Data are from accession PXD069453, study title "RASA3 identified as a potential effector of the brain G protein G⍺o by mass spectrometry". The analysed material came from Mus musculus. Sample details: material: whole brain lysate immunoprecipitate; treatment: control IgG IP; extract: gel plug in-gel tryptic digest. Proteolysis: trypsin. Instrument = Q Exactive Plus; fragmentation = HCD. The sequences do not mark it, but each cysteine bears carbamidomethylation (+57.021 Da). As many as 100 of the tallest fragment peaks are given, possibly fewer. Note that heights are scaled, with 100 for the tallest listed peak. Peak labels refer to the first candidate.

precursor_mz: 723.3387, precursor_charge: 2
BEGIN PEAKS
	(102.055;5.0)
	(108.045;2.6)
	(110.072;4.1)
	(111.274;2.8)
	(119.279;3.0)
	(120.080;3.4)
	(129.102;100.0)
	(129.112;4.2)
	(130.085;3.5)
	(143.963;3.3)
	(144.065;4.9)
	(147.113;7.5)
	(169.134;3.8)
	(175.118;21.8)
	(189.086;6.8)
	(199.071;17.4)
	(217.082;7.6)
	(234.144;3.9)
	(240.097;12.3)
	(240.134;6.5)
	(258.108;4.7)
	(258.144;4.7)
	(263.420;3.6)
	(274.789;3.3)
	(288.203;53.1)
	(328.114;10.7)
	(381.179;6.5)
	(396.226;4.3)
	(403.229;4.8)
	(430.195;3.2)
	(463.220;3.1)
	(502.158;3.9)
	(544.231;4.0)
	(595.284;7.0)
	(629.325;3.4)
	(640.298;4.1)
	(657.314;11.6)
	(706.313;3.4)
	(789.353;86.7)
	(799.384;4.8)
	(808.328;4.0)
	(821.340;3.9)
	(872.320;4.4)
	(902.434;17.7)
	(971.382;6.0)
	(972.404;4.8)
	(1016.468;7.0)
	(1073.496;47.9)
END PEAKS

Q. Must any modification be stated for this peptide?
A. Negative.

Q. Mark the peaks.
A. y1 = 175.118, y2 = 288.203, y3 = 403.229, y6 = 789.353, y7 = 902.434, y8 = 1016.468, y9 = 1073.496, b4 = 430.195, b5 = 544.231, b6 = 657.314, b6-NH3 = 640.298, a2 = 217.082, a6 = 629.325, int EK-H2O = 240.134, int EK = 258.144, int PCED = 502.158, immonium E = 102.055, immonium R = 129.112

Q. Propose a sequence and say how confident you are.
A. DEKGNLPCEDLR (confidence 99%)

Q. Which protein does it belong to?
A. Connector enhancer of kinase suppressor of ras 2 (Cnksr2, Q80YA9), residues 365 to 376.